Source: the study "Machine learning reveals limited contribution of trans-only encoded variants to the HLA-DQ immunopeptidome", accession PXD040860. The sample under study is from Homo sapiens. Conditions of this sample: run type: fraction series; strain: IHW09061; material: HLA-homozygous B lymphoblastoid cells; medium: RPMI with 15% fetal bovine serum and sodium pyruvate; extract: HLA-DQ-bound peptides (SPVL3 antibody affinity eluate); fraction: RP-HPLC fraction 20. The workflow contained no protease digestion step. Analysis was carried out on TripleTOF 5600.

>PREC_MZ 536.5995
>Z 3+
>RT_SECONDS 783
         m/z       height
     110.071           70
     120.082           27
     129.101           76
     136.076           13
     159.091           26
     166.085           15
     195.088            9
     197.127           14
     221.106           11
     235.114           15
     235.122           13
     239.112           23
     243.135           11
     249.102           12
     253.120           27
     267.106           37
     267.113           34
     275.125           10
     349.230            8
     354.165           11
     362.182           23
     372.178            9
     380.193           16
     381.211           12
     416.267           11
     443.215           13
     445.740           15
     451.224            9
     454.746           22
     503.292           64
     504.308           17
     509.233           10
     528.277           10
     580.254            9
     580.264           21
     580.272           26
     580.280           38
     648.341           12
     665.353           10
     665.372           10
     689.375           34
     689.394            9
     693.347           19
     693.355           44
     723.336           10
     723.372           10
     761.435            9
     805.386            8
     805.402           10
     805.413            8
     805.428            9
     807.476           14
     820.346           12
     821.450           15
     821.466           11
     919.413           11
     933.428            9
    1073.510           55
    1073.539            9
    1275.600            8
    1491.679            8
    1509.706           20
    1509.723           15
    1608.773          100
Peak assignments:
416.267: y3 +QIR
503.292: y4 +S
689.375: y5 +W
933.428: y7 +ED
197.127: b2 +VP
528.277: b5 +HHG
919.413: b8 +FED
1491.679: y12-NH3
372.178: int(PHH)
110.071: immonium H
120.082: immonium F
159.091: immonium W
Sequence: VPHHGFEDWSQIR
Assignment confidence: almost certain, 99%
Modifications: none
Calculated mass: 1606.7641 Da
Precursor mass error: +7.8 ppm
Matched intensity: 23%
Bonds covered: 6 of 12
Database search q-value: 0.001
Organism: Homo sapiens